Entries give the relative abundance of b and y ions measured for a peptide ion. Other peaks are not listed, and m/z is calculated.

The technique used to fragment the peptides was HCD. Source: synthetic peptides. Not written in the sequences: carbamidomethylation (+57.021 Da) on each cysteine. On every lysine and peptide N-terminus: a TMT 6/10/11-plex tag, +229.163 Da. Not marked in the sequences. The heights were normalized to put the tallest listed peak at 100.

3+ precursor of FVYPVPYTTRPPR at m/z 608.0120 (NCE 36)
639.370   100 <b3>
476.307   46 <b2>
494.272   38 <y8 2+>
987.537   29 <y8>
835.492   24 <b5>
175.119   18 <y1>
592.333   18 <y10 2+>
369.224   16 <y3>
377.239   14 <b1>
673.864   13 <y11 2+>
727.421   12 <y6>
824.458   9 <b12 2+>
1183.658   9 <y10>
723.399   8 <y12 2+>
736.423   6 <b4>
890.484   5 <y7>
626.373   3 <y5>
272.172   2 <y2>
543.806   2 <y9 2+>

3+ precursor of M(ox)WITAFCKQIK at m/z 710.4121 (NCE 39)
376.276   100 <y1>
727.434   48 <y8 2+>
676.910   44 <y7 2+>
877.015   41 <y10 2+>
783.976   38 <y9 2+>
489.360   33 <y2>
641.391   26 <y6 2+>
617.418   24 <y3>
567.857   22 <y5 2+>
377.206   21 <b1>
487.842   16 <y4 2+>
676.369   12 <b3>
563.285   6 <b2>
1134.707   6 <y5>
1281.775   6 <y6>
1453.860   6 <y8>
777.417   5 <b4>
848.454   5 <b5>
820.938   4 <b9 2+>
974.676   4 <y4>

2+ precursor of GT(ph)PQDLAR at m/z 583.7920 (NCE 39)
699.378   100 <y6>
359.240   77 <y3>
175.119   47 <y1>
468.206   22 <b2>
287.192   13 <b1>
808.344   8 <b5>
246.156   7 <y2>
474.267   7 <y4>
602.326   2 <y5>
693.317   2 <b4>
921.428   1 <b6>
992.465   1 <b7>

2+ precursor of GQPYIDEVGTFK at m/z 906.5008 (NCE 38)
415.250   100 <b2>
287.192   46 <b1>
681.413   43 <y4>
376.276   38 <y1>
903.477   33 <b6>
675.366   28 <b4>
909.524   24 <y6>
523.344   23 <y2>
1032.520   20 <b7>
780.482   19 <y5>
1024.551   19 <y7>
1397.751   19 <y10>
624.392   14 <y3>
788.450   13 <b5>
1131.588   8 <b8>
1137.635   8 <y8>
512.303   7 <b3>
1300.699   4 <y9>
1188.610   3 <b9>
1289.657   3 <b10>

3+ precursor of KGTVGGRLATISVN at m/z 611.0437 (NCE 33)
800.501   100 <b12 2+>
133.061   92 <y1>
756.985   25 <b11 2+>
700.443   24 <b10 2+>
232.129   23 <y2>
850.035   21 <b13 2+>
373.252   17 <b3 2+>
294.218   13 <b1 2+>
422.786   10 <b4 2+>
322.728   6 <b2 2+>
557.858   6 <b7 2+>
987.558   6 <y10>
319.161   4 <y3>
451.297   3 <b5 2+>
587.428   3 <b1>
649.919   3 <b9 2+>
1086.627   3 <y11>
614.401   1 <b8 2+>
1244.696   1 <y13>

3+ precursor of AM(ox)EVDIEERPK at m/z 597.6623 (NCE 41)
473.328   100 <y2>
500.803   96 <y6 2+>
379.740   67 <y4 2+>
315.218   26 <y3 2+>
301.207   25 <b1>
376.276   22 <y1>
791.381   14 <b5>
237.168   13 <y2 2+>
672.372   13 <y9 2+>
607.851   12 <y8 2+>
1115.626   9 <y7>
577.285   8 <b3>
558.317   5 <y7 2+>
758.472   5 <y4>
887.515   5 <y5>
1000.599   5 <y6>
444.261   4 <y5 2+>
448.243   4 <b2>
1214.694   4 <y8>
629.430   3 <y3>
676.354   3 <b4>
1343.737   3 <y9>
904.465   2 <b6>
1033.507   1 <b7>

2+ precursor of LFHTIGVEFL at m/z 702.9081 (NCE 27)
563.827   100 <b8 2+>
637.361   40 <b9 2+>
449.771   30 <b6 2+>
499.305   25 <b7 2+>
279.170   12 <y2>
841.513   12 <b5>
421.260   8 <b5 2+>
728.429   8 <b4>
997.603   8 <b7>
627.382   7 <b3>
1126.646   6 <b8>
898.535   5 <b6>
132.102   4 <y1>
408.213   4 <y3>
490.323   3 <b2>
677.387   2 <y6>
343.254   1 <b1>
778.435   1 <y7>
915.493   1 <y8>

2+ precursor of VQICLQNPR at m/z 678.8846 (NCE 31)
1028.531   100 <y8>
329.239   66 <b1>
1085.598   52 <b7>
457.297   46 <b2>
971.555   42 <b6>
272.172   41 <y2>
730.412   37 <b4>
900.472   36 <y7>
787.388   33 <y6>
843.496   28 <b5>
570.381   27 <b3>
175.119   13 <y1>
627.357   10 <y5>
386.215   9 <y3>
514.273   8 <y4>
1182.650   7 <b8>

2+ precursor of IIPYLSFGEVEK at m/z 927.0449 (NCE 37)
343.254   100 <b1>
456.338   69 <b2>
1397.751   38 <y10>
376.276   22 <y1>
1024.551   19 <y7>
790.451   17 <y5>
505.318   16 <y2>
604.387   14 <y3>
937.519   10 <y6>
716.454   9 <b4>
1137.635   8 <y8>
829.539   6 <b5>
1510.835   6 <y11>
733.429   5 <y4>
1300.699   4 <y9>
916.570   3 <b6>
1249.703   3 <b9>
553.391   2 <b3>
699.379   1 <y10 2+>
1063.639   1 <b7>
1120.660   1 <b8>
1348.771   1 <b10>
1477.814   1 <b11>

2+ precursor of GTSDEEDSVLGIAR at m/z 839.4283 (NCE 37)
715.446   100 <y7>
590.298   57 <b4>
175.119   56 <y1>
963.410   48 <b7>
1050.443   34 <b8>
1088.558   34 <y10>
719.341   22 <b5>
1149.511   20 <b9>
287.192   17 <b1>
416.262   16 <y4>
848.383   15 <b6>
1319.616   15 <b11>
388.239   13 <b2>
959.516   12 <y9>
246.156   11 <y2>
529.346   11 <y5>
475.271   8 <b3>
1262.595   8 <b10>
1290.617   8 <y12>
628.414   7 <y6>
1203.585   6 <y11>
359.240   5 <y3>
1391.665   5 <y13>
1432.700   3 <b12>

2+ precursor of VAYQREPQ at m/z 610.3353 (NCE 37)
244.129   100 <y2>
891.432   60 <y7>
424.253   58 <b5 2+>
329.239   52 <b1>
488.774   50 <b6 2+>
563.339   46 <b3>
400.276   45 <b2>
147.076   27 <y1>
691.398   26 <b4>
820.395   16 <y6>
537.301   14 <b7 2+>

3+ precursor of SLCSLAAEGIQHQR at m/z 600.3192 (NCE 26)
738.401   100 <y6>
677.349   91 <b4>
790.433   72 <b5>
867.443   68 <y7>
938.480   68 <y8>
568.295   58 <y4>
861.470   54 <b6>
1009.517   42 <y9>
440.236   40 <y3>
369.704   38 <y6 2+>
469.744   35 <y8 2+>
505.262   29 <y9 2+>
932.507   25 <b7>
1118.571   25 <b9>
434.225   23 <y7 2+>
303.178   21 <y2>
681.379   20 <y5>
175.119   18 <y1>
590.317   18 <b3>
1061.550   16 <b8>
341.193   12 <y5 2+>
812.919   12 <b13 2+>
748.890   9 <b12 2+>
1231.655   8 <b10>
220.622   7 <y3 2+>
561.804   6 <y10 2+>
1359.714   3 <b11>
1122.601   2 <y10>